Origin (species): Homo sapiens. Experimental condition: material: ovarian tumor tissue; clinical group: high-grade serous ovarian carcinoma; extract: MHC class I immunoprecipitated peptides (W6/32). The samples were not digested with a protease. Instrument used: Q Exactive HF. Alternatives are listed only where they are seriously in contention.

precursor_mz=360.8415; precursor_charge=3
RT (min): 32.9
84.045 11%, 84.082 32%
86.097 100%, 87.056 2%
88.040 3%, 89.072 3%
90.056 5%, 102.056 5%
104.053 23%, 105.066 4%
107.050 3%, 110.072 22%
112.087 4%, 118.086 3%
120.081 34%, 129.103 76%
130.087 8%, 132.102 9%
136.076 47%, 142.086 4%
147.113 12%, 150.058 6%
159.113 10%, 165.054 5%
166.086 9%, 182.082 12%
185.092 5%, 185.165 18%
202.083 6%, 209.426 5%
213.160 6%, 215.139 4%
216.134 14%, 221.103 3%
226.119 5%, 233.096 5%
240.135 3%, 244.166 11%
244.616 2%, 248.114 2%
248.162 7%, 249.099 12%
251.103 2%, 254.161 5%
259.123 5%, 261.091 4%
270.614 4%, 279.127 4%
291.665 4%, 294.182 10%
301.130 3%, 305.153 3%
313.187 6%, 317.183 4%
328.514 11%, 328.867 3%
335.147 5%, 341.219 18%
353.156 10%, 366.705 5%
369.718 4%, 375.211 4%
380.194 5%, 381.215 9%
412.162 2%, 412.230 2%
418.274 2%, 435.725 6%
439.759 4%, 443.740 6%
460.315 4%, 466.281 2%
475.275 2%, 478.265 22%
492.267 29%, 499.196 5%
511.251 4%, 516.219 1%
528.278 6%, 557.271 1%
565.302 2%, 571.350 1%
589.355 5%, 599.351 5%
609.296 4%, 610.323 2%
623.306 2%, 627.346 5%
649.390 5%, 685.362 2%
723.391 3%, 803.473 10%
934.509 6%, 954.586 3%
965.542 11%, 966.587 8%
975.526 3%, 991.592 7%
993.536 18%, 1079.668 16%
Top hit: SQHYSPSKF
Posterior probability: 0.99
Modifications: none
Calculated mass: 1079.5036 Da
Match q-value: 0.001
Source protein: Raftlin-2 (RFTN2, Q52LD8)
Organism: Homo sapiens
Observed mass: 1079.503 Da
Order not shown by the fragments: S1-H3
Peak labels: 166.086 (y1), 294.182 (y2), 381.215 (y3), 478.265 (y4), 565.302 (y5), 353.156 (b3), 516.219 (b4), 335.147 (b3-H2O), 499.196 (b4-NH3), 84.045 (immonium Q-NH3), 84.082 (immonium K-NH3), 110.072 (immonium H), 120.081 (immonium F), 136.076 (immonium Y)